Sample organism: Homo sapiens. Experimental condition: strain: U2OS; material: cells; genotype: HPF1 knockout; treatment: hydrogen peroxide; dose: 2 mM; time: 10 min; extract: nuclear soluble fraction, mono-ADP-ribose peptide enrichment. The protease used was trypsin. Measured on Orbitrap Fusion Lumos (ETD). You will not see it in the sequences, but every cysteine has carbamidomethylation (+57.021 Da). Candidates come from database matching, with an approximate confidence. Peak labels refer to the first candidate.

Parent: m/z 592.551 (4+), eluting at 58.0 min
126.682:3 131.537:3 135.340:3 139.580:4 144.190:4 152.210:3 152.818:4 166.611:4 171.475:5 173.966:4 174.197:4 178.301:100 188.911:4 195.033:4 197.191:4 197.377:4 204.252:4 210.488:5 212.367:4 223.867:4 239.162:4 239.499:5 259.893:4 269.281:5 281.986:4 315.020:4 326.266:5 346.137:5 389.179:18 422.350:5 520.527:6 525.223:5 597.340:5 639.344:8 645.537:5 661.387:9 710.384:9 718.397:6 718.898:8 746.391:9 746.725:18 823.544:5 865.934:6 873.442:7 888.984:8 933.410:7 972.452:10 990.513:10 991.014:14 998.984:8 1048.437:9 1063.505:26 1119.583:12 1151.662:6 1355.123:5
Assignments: 389.179 -> z3 | 933.410 -> z8 | 1048.437 -> z9 | 639.344 -> c5 | 710.384 -> c6 | 718.397 -> c13^2+ | 990.513 -> c18^2+ | 746.391 -> c20^3+ | 718.898 -> c13^2+ iso1 | 746.725 -> c20^3+ iso1 | 991.014 -> c18^2+ iso1
Interpretation: LLEEHAKLQAAVDGPM[Oxidation]DKKEE
P(correct): 90%
Modifications: oxidation on M16 | Calculated mass: 2366.1788 Da | Bond coverage: 6 of 20 | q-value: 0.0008 | Taxon: Homo sapiens | Measured neutral mass: 2366.175 Da | Residues whose order the peaks leave open: L1-H5, K7-V12, G14-K18, K19-E20